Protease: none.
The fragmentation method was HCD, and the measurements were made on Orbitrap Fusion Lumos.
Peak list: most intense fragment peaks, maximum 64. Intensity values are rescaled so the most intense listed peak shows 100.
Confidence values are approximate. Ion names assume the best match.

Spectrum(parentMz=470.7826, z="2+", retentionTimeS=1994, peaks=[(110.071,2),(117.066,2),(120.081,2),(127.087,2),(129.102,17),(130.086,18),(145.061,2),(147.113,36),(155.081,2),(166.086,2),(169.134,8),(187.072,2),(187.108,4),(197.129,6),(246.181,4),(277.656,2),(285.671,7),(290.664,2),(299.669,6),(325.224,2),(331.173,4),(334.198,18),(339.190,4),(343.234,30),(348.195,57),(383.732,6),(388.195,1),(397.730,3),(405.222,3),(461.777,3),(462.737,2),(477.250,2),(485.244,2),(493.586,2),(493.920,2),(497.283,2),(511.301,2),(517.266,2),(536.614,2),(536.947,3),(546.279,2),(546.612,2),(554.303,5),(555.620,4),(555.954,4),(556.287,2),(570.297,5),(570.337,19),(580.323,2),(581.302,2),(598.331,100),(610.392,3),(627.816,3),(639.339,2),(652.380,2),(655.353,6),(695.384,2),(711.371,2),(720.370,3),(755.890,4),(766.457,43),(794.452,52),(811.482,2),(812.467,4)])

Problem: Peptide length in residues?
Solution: It has 9 residues.

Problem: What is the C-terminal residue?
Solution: Lysine [K].

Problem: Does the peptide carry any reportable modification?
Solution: None.

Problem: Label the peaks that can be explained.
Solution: 127.087 (int(GP-CO)), 129.102 (y_1-H2O), 130.086 (y_1-NH3), 147.113 (y_1), 155.081 (int(GP)), 169.134 (int(PV-CO)), 197.129 (int(PV)), 246.181 (y_2), 290.664 (b_6-H2O(2+)), 299.669 (b_6(2+)), 325.224 (y_3-H2O), 331.173 (b_3), 339.190 (b_7-H2O(2+)), 343.234 (y_3), 348.195 (b_7(2+)), 388.195 (b_4), 397.730 (b_8(2+)), 461.777 (prec-H2O(2+)), 485.244 (b_5), 570.337 (a_6), 580.323 (b_6-H2O), 581.302 (b_6-NH3), 598.331 (b_6), 610.392 (y_6), 695.384 (b_7), 766.457 (a_8), 794.452 (b_8)

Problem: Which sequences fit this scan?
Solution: SSRGPLPVK, high

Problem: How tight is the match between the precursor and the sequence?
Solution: The calculated m/z equals 470.7824; accordingly, the error equals +0.5 ppm.

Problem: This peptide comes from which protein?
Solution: RNA-binding motif protein, X chromosome (RBMX, P38159), residues 142 to 150 (not unique: other genes encoding it, 1).